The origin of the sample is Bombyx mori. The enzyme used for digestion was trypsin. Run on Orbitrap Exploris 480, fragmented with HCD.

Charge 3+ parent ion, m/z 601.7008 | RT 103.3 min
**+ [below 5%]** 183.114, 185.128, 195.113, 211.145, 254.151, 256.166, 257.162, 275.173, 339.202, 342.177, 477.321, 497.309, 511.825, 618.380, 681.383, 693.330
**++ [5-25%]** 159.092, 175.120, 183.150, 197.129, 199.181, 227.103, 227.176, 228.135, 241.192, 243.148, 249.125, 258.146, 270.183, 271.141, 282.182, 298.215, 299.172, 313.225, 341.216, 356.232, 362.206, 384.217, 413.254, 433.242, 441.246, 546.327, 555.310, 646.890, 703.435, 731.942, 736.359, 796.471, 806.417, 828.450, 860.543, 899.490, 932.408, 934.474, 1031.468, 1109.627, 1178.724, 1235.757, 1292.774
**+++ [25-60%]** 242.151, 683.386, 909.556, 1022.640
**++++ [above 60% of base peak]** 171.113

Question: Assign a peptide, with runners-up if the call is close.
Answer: VAAVGLGGGVILLHIASQK (0.99)

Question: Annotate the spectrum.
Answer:
171.113 → b2+
185.128 → int(IA)
199.181 → int(IL-CO)
227.176 → int(IL)
228.135 → int(AVG)
242.151 → b3+
257.162 → y2-H2O+
258.146 → y2-NH3+
270.183 → int(VGL)
271.141 → int(GGGV)
275.173 → y2+
299.172 → int(AAVG)
313.225 → a4+
341.216 → b4+
362.206 → y3+
433.242 → y4+
477.321 → int(ILLH)
511.825 → y9++
546.327 → y5+
618.380 → y12++
646.890 → y13++
683.386 → y6+
703.435 → y14++
731.942 → y15++
796.471 → y7+
909.556 → y8+
1022.640 → y9+
1178.724 → y11+
1235.757 → y12+
1292.774 → y13+